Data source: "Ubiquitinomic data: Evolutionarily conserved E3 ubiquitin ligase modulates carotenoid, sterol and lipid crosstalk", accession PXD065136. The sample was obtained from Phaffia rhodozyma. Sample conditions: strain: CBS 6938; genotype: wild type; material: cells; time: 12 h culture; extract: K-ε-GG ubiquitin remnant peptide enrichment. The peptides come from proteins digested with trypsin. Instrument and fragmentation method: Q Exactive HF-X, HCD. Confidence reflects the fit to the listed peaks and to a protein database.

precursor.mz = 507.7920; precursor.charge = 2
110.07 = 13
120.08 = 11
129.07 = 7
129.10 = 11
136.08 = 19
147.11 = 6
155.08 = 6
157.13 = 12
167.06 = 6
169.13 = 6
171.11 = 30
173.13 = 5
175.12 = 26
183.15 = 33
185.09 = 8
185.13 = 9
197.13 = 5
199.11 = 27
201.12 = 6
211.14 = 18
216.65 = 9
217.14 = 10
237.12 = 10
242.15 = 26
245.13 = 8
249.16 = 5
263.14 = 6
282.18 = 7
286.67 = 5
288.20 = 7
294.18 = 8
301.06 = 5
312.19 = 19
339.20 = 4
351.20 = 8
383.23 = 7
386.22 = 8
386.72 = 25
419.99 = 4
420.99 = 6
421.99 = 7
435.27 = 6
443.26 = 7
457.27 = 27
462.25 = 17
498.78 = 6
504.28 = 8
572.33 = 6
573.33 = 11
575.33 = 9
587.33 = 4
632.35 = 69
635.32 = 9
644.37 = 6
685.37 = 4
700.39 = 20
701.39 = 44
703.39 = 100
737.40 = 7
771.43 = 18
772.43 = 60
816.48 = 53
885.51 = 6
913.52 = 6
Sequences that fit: {"TPLAGLGMVR": "99%"}
Monoisotopic mass: 1013.5692 Da; Matched intensity: 54%; Cleavages seen: 7 of 9; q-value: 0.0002; Protein: Uncharacterized protein family UPF0592 (A0A0F7SPZ0); Location: 322-331; Species: Phaffia rhodozyma; Neutral mass: 1013.569 Da
Peak assignments:
175.12: y1
462.25: y4
575.33: y5
632.35: y6
703.39: y7
816.48: y8
913.52: y9
457.27: y9^2+
199.11: b2
312.19: b3
383.23: b4
294.18: b3-H2O
171.11: a2
498.78: precursor-H2O^2+
129.07: int. AG
157.13: int. LA-CO
183.15: int. PL-CO
185.13: int. LA
211.14: int. PL
242.15: int. LAG
282.18: int. PLA
339.20: int. PLAG